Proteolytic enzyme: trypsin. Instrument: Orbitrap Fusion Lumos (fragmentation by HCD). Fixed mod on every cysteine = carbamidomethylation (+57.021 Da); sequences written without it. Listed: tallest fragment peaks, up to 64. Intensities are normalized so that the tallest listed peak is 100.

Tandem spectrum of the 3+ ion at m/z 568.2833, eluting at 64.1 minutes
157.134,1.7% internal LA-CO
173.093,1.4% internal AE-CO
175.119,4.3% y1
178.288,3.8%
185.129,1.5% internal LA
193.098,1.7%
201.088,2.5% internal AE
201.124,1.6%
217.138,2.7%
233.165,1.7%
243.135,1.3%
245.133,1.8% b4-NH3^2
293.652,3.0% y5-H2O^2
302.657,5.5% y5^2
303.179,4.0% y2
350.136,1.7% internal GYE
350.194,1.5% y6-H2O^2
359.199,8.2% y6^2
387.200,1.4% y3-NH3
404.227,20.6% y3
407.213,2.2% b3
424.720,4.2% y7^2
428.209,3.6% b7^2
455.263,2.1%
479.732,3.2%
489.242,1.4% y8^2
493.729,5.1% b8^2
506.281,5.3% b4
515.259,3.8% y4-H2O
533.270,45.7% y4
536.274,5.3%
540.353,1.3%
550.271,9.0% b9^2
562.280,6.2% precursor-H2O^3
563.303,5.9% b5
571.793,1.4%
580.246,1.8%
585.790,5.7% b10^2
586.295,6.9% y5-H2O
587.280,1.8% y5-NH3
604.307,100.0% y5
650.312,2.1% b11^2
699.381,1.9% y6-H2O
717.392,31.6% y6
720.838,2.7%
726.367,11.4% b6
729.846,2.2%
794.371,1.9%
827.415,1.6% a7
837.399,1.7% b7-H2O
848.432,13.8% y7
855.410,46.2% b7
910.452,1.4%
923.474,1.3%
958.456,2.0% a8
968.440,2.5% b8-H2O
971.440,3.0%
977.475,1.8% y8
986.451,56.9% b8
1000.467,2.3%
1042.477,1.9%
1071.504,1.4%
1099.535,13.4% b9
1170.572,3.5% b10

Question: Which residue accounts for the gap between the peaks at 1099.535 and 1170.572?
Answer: The peaks are 71.037 apart, matching alanine (A) with residue mass 71.037.

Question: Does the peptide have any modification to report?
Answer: Modifications to report: none.

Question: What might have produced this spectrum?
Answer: KFMVGYEMLAETQR
Conf.: confident, 99%
Close rivals: none